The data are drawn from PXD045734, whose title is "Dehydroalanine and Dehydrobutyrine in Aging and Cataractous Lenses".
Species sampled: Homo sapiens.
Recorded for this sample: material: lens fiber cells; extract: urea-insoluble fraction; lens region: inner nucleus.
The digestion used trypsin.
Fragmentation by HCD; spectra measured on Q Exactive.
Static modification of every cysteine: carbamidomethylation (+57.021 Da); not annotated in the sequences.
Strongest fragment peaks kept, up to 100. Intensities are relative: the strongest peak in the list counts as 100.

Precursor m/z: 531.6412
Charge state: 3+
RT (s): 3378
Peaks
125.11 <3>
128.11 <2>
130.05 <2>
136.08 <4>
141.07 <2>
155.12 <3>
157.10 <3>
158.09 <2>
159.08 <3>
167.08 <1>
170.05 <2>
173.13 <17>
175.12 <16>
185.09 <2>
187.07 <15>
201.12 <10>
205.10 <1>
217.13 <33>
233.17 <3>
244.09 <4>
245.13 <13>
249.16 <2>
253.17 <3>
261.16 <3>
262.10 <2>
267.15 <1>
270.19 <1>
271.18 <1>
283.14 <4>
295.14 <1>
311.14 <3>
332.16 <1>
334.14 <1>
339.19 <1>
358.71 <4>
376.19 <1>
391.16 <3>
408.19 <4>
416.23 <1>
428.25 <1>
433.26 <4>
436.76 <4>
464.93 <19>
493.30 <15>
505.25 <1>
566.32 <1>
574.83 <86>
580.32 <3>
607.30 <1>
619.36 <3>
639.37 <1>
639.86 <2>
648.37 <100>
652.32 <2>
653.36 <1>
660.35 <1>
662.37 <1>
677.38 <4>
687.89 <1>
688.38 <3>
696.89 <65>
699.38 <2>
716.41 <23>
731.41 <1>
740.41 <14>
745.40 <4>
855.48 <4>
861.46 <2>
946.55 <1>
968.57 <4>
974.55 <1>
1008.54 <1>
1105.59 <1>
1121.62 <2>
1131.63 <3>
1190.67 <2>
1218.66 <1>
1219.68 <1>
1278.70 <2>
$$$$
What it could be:
1) LSPFYLRPPSFLR (0.99)
Theoretical neutral mass: 1591.8875 Da | Intensity explained: 87% | From protein: Alpha-crystallin B chain (CRYAB, P02511) | Position in protein: 44-56 | Precursor neutral mass: 1591.902 Da | Termini: one end was not made by the enzyme | Stretches of unproven order: P9-L12
Fragment matches:
648.37,y10²⁺
574.83,y9²⁺
696.89,y11²⁺
217.13,internal-PF-CO
716.41,y6
464.93,y11³⁺
173.13,a2
175.12,y1
493.30,y8²⁺
740.41,y12²⁺
245.13,internal-PF
201.12,b2
436.76,y7²⁺
136.08,immonium Y
358.71,y6²⁺
433.26,internal-YLR
855.48,y7-NH3
283.14,internal-FY-CO
968.57,y8-NH3
408.19,internal-PFY
677.38,internal-PFYLR
1131.63,y9-NH3
580.32,internal-FYLR
233.17,internal-FL-CO
688.38,y11-NH3²⁺
157.10,internal-SP-CO
311.14,internal-FY
261.16,internal-FL
619.36,y5
158.09,y1-NH3
185.09,internal-SP
1278.70,y10-NH3
639.86,y10-NH3²⁺
699.38,y6-NH3
167.08,internal-SP-H2O
974.55,b8
271.18,y2-NH3
332.16,internal-SPF
566.32,y9-NH3²⁺
639.37,y10-H2O²⁺
946.55,a8
270.19,y2-H2O
731.41,y12-H2O²⁺
687.89,y11-H2O²⁺
428.25,y7-NH3²⁺